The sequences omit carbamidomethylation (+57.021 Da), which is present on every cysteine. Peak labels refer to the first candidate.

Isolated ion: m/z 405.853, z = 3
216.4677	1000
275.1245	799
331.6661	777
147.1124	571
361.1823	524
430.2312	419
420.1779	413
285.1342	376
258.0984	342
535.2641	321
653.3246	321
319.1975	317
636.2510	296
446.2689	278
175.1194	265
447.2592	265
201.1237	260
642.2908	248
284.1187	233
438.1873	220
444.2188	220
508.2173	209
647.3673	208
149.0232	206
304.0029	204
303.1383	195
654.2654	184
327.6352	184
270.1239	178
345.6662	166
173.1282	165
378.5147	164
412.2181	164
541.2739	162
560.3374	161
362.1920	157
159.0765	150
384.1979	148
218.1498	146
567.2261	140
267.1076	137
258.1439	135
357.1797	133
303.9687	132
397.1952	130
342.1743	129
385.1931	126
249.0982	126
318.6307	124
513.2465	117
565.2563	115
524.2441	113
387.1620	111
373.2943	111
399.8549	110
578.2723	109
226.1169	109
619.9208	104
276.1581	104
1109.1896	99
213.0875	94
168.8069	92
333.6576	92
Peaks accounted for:
y1	175.1194
y3	361.1823
y4	508.2173
y5++	303.1383
b2	267.1076
b5	524.2441
y4-CH4SO	444.2188
y5-CH4SO	541.2739
b2-H2O	249.0982
b7-H2O++	345.6662
Shortlist:
1) HESLGSPM[Oxidation]GER, 90%
PTMs: oxidation on M8; Calculated monoisotopic mass: 1214.5350 Da; Matched intensity: 15%; Neutral mass: 1214.537 Da; Residues the ladder does not order: H1-E2, S3-G5, G9-E10

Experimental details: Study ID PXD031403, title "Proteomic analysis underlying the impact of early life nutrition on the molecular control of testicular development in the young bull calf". The biological material was derived from Bos taurus. Experimental condition: material: testes parenchyma. Enzyme used for proteolysis: trypsin. Recorded with HCD fragmentation (instrument: Q Exactive).